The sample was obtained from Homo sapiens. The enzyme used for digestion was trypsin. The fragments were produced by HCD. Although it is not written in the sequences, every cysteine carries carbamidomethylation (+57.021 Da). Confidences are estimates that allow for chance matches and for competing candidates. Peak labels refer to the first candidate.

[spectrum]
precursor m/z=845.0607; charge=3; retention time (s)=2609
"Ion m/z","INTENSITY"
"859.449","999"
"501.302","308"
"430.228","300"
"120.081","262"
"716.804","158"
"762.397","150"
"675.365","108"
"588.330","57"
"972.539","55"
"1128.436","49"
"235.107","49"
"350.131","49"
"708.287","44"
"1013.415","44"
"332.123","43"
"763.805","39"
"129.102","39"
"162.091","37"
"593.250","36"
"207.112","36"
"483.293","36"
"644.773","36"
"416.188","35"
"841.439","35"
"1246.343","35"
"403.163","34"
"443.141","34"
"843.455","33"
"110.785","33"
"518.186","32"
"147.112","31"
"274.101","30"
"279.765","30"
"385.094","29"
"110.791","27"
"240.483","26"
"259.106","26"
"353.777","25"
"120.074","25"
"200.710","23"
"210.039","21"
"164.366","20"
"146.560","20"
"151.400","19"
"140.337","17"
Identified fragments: [(147.112, "y1"), (501.302, "y5"), (588.330, "y6"), (675.365, "y7"), (762.397, "y8"), (859.449, "y9"), (430.228, "y9 2+"), (972.539, "y10"), (235.107, "b2"), (350.131, "b3"), (1013.415, "b9"), (1128.436, "b10"), (129.102, "y1-H2O"), (483.293, "y5-H2O"), (841.439, "y9-H2O"), (332.123, "b3-H2O"), (403.163, "b4-H2O"), (518.186, "b5-H2O"), (708.287, "b13-H2O 2+"), (207.112, "a2"), (274.101, "internal SDA"), (120.081, "immonium F")]
Top hit: FSDADGKEYDFGTQLPSSSPGSLK, probability 0.90
Modified residues: none | Formula: C111H165N27O41 | Mass error: -2.1 ppm | Share of listed intensity explained: 78% | Source protein: E3 ubiquitin-protein ligase RNF220 (RNF220, Q5VTB9) | Position in protein: 155-178 | Protein's organism: Homo sapiens | Neutral mass: 2532.160 Da | Stretches of unproven order: F1-S2, A4-Y9, F11-Q14, P20-L23